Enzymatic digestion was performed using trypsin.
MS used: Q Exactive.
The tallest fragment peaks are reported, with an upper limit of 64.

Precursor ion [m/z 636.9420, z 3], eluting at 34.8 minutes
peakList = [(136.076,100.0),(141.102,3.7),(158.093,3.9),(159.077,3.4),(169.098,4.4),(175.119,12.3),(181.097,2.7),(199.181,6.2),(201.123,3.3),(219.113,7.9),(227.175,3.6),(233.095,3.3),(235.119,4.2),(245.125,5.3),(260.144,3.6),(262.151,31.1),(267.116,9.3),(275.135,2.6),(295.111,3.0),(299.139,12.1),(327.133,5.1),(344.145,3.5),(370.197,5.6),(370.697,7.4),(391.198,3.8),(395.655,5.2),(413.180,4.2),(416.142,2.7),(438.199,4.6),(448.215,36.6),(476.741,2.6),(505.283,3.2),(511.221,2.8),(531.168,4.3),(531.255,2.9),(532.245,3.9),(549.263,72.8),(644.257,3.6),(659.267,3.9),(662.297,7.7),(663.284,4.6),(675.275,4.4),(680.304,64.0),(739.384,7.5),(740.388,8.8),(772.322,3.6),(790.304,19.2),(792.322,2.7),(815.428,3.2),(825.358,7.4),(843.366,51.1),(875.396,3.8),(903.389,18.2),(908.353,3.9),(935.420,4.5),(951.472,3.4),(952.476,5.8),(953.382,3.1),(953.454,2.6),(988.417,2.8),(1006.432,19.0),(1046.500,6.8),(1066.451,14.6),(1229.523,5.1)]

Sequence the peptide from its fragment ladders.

A neutral mass of 1907.804 Da follows from the precursor at m/z 636.9420 with charge 3+.

From the C-terminus, the y series, with water plus one proton (19.018) as its origin:
y1 175.119: +156.101 = R
y2 262.151: +87.032 = S
y3 391.198: +129.047 = E
y4 448.215: +57.017 = G
y5 549.263: +101.048 = T
y6 680.304: +131.041 = M
y7 843.366: +163.062 = Y
y8 1006.432: +163.066 = Y
The gap from the last y ion to the whole peptide (MH+) is 902.38, which corresponds to a gap of unknown composition

From the N-terminus, the b series, with one proton (1.007) as its origin:
b2 260.144: +259.137 = possibly K + M
b? 675.275: +415.131 = a gap of unknown composition
b? 790.304: +115.029 = D
b? 903.389: +113.085 = L/I
b? 1066.451: +163.062 = Y
b? 1229.523: +163.072 = Y

Combined: <gap 259.137><gap 415.131>DLYYMTGESR. These steps give only the mass of each gap. L = Leu or Ile.

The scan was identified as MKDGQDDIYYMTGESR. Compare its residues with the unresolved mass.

259.137 = MK (calculated 259.135)
415.131 = DGQD (calculated 415.134)
Whole peptide: calculated 1907.803 Da, measured 1907.804.

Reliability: confident, 99%
Peak assignments:
* 136.08 = immonium Y
* 158.09 = y1-17
* 159.08 = int TG
* 175.12 = y1
* 233.10 = int MT
* 245.13 = y2-17
* 260.14 = b2
* 262.15 = y2
* 267.12 = int YM-28
* 275.14 = y5^2
* 295.11 = int YM
* 299.14 = int YY-28
* 327.13 = int YY
* 344.15 = int DDI
* 391.20 = y3
* 395.66 = b7^2
* 413.18 = y7-18^2
* 416.14 = int DGQD
* 448.22 = y4
* 531.26 = y5-18
* 549.26 = y5
* 662.30 = y6-18
* 675.28 = b6
* 680.30 = y6
* 790.30 = b7
* 825.36 = y7-18
* 843.37 = y7
* 875.40 = a8
* 903.39 = b8
* 988.42 = y8-18
* 1006.43 = y8
* 1066.45 = b9
* 1229.52 = b10